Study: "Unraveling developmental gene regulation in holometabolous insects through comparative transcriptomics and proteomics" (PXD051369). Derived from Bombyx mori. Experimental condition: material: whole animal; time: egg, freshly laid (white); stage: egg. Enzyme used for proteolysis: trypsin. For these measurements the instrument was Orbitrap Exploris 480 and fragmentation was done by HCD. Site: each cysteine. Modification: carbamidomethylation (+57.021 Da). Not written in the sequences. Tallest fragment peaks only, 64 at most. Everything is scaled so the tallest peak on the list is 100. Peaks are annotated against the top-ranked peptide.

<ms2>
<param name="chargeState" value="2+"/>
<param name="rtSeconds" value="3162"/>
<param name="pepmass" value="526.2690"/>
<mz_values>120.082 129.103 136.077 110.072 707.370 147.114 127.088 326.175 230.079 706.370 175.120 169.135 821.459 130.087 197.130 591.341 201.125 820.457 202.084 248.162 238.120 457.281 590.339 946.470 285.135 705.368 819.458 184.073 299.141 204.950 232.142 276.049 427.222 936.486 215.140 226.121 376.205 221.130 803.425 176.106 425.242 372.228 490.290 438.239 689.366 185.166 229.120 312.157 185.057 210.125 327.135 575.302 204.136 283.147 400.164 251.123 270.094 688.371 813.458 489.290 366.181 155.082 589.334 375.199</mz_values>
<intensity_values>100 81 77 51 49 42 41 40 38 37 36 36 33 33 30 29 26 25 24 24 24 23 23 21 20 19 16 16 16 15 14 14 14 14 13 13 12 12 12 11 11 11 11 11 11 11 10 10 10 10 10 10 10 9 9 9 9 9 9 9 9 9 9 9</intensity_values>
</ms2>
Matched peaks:
147.114: y(1) +K
204.136: y(2) +G
438.239: y(4) +FS
575.302: y(5) +H
129.103: y(1)-H2O
130.087: y(1)-NH3
221.130: a(2)
110.072: immonium H
120.082: immonium F
Matches: {"FTDIHFSGK": "99%"}
Mods: none; Chemical formula: C49H70N12O14; Bonds covered: 4 of 8; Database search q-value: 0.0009; Protein match: NADH-ubiquinone oxidoreductase 75 kDa subunit, mitochondrial (A0A8R2AP21); Residues: 158-166; Species: Bombyx mori; Precursor neutral mass: 1050.523 Da; Order not fixed by the main ion series: F1-I4, F6-S7